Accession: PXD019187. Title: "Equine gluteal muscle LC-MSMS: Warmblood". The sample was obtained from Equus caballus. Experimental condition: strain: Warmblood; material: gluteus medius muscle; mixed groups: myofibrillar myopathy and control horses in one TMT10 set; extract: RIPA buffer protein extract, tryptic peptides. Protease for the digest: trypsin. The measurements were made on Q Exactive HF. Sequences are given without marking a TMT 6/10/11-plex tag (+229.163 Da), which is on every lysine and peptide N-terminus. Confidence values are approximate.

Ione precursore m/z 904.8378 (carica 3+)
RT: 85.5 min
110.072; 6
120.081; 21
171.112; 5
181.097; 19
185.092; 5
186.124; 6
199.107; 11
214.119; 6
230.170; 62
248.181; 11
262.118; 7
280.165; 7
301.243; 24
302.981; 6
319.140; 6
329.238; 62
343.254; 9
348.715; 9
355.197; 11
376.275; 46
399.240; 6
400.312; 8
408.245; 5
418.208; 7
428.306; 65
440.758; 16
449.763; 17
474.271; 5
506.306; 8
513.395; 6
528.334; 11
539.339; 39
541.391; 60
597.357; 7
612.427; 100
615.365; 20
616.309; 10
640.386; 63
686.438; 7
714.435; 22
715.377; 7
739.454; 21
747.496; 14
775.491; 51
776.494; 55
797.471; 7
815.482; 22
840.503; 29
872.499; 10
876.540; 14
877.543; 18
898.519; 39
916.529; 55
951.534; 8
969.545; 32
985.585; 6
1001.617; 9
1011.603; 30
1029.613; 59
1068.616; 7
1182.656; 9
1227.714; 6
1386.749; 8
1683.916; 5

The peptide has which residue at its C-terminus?
K = lysine.

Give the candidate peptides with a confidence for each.
LGQSVTTIPTVGFNVETVTYK, probability 0.99

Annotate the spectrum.
120.081 (imm F), 171.112 (internal-PT-CO), 181.097 (internal-PT-H2O), 186.124 (internal-NV-CO), 199.107 (internal-PT), 214.119 (internal-NV), 230.170 (whole tag), 262.118 (internal-FN), 319.140 (internal-GFN), 343.254 (b1+), 355.197 (internal-PTVG), 376.275 (y1+), 418.208 (internal-VGFN), 528.334 (b3+), 539.339 (y2+), 597.357 (b4-H2O+), 615.365 (b4+), 616.309 (internal-PTVGFN), 640.386 (y3+), 686.438 (a5+), 714.435 (b5+), 739.454 (y4+), 797.471 (b6-H2O+), 815.482 (b6+), 840.503 (y5+), 898.519 (b7-H2O+), 916.529 (b7+), 951.534 (y6-H2O+), 969.545 (y6+), 1001.617 (a8+), 1011.603 (b8-H2O+), 1029.613 (b8+), 1068.616 (y7+), 1182.656 (y8+), 1227.714 (b10+), 1386.749 (y10+), 1683.916 (y13+)

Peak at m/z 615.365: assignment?
That's b4+ at m/z 615.365, in other words the first 4 residues (LGQS), charge 1+.

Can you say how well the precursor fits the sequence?
The theoretical value, m/z 904.8457, yields a relative error of -8.7 ppm.

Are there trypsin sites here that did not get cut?
None present.

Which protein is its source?
ADP-ribosylation factor 6 (ARF6, F6PNU9), residues 35 to 55.